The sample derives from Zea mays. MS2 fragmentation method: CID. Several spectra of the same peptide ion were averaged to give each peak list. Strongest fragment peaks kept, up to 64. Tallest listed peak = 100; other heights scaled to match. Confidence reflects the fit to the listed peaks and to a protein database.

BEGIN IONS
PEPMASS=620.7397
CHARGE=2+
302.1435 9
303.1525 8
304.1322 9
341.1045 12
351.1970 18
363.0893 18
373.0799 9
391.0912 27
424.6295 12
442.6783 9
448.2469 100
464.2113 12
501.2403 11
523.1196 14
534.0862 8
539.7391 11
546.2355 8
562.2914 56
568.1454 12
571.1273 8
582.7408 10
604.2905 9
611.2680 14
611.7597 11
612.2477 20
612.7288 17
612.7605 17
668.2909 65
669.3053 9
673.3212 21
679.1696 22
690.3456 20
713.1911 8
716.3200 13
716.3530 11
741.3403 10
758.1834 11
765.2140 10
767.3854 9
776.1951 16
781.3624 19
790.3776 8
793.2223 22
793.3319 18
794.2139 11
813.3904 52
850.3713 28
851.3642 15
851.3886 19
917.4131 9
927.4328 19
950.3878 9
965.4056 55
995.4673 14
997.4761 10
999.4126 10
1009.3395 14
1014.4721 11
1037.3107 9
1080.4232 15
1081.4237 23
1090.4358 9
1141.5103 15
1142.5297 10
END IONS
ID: C[Carbamidomethyl]DDC[Carbamidomethyl]QNPFGK
Certainty: 0.99
Mods: carbamidomethylation on C1 and carbamidomethylation on C4; Calculated mass: 1239.4649 Da
Peak labels:
448.25: y4
562.29: y5
965.41: y8
850.37: y7
391.09: b3
679.17: b5
793.22: b6
673.32: y6-NH3
690.35: y6
851.39: y7 M+1
363.09: a3
351.20: y3
776.20: b6-NH3
1080.42: y9
851.36: y7 M+1
1009.34: a8
794.21: b6 M+1
765.21: a6
373.08: b3-H2O
302.14: int PFG
1037.31: b8